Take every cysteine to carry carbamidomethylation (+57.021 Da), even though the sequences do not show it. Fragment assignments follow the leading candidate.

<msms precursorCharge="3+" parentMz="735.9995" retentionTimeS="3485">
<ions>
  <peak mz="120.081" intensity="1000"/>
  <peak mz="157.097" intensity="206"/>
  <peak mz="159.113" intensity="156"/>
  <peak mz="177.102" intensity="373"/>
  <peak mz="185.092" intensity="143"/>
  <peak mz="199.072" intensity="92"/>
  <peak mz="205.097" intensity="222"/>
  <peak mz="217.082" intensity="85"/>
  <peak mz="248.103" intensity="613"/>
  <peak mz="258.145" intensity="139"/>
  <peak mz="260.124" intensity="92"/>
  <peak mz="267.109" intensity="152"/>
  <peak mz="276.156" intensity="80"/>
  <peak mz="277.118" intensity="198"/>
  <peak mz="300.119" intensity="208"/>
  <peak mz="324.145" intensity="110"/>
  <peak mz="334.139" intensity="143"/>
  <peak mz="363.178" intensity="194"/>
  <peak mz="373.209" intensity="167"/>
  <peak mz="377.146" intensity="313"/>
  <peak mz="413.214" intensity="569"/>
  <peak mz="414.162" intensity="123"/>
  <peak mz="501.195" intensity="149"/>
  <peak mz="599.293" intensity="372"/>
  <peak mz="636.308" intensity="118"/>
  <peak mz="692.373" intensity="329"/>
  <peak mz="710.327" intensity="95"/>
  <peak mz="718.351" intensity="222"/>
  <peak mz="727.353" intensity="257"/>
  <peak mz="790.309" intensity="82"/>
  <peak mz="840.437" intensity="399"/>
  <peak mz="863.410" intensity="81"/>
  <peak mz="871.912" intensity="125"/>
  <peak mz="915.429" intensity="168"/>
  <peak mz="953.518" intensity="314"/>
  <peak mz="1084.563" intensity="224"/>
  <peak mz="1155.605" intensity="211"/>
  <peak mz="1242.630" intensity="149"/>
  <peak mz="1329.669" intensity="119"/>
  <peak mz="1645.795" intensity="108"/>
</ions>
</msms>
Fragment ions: 276.156 (y2 +EK); 413.214 (y3 +H); 599.293 (y4 +W); 727.353 (y5 +Q); 840.437 (y6 +L); 953.518 (y7 +L); 1084.563 (y8 +M); 1155.605 (y9 +A); 1242.630 (y10 +S); 1329.669 (y11 +S); 871.912 (y15^2); 915.429 (y16^2 +S); 248.103 (b2 +[+43.0058]-GF); 377.146 (b3 +E); 258.145 (y2-H2O); 710.327 (y5-NH3); 157.097 (int(SP-CO)); 185.092 (int(SP)); 199.072 (int(ES-H2O)); 217.082 (int(ES)); 267.109 (int(HE)); 277.118 (int(FE)); 300.119 (int(PSD)); 324.145 (int(WH)); 414.162 (int(PSDN)); 501.195 (int(PSDNS)); 120.081 (F immonium)
Proposed peptide: [+43.0058]-GFESPSDNSSAMLLQWHEK (99%)
PTMs: carbamylation on the N-terminus
Theoretical neutral mass: 2204.9797 Da
Share of listed intensity explained: 74%
Stretches of unproven order: G1-F2, P5-N8, E18-K19

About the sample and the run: Sample from Homo sapiens. Digest: trypsin. Dissociation method: HCD.